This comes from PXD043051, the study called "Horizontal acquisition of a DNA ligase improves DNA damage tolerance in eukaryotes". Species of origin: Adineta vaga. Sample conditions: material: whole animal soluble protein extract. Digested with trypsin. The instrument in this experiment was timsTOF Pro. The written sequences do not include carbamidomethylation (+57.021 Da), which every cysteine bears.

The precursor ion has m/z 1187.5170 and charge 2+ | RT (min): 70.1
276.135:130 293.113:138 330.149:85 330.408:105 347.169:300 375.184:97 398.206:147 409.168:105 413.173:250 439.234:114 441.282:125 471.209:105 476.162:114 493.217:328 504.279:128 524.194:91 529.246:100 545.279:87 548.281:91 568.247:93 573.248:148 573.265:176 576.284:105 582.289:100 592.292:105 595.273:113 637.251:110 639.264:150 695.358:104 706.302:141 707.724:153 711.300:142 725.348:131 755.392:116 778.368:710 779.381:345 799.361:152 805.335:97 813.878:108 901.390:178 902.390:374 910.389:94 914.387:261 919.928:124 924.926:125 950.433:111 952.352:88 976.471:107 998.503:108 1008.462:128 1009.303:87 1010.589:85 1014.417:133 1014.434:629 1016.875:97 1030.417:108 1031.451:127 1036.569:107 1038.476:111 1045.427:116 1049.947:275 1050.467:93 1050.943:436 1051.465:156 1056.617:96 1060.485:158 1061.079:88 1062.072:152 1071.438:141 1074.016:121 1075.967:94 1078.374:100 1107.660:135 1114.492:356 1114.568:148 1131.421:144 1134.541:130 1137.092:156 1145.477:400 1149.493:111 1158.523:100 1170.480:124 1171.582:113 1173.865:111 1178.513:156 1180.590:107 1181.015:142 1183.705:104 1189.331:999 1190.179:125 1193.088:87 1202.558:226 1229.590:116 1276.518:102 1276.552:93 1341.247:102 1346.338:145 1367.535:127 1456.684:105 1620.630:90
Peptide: FQAPEPEDALMHDDWVSACR - 99%
Modified residues: only the fixed ones
Chemical formula: C102H148N28O34S2
Calculated mass: 2373.0154 Da
Error: +1.7 ppm
Explained intensity: 26%
Bond coverage: 10 of 19
Observed mass: 2373.019 Da
Order taken from the database: F1-Q2, P4-E5, P6-E7, A9-L10, H12-D14, S17-R20
Assignments:
493.217 y4
592.292 y5
778.368 y6
1145.477 y9
1276.518 y10
901.390 y15++
1014.434 y17++
1049.947 y18++
276.135 b2
347.169 b3
573.265 b5
799.361 b7
914.387 b8
330.149 b3-NH3
1178.513 p-H2O++
639.264 PEPEDA internal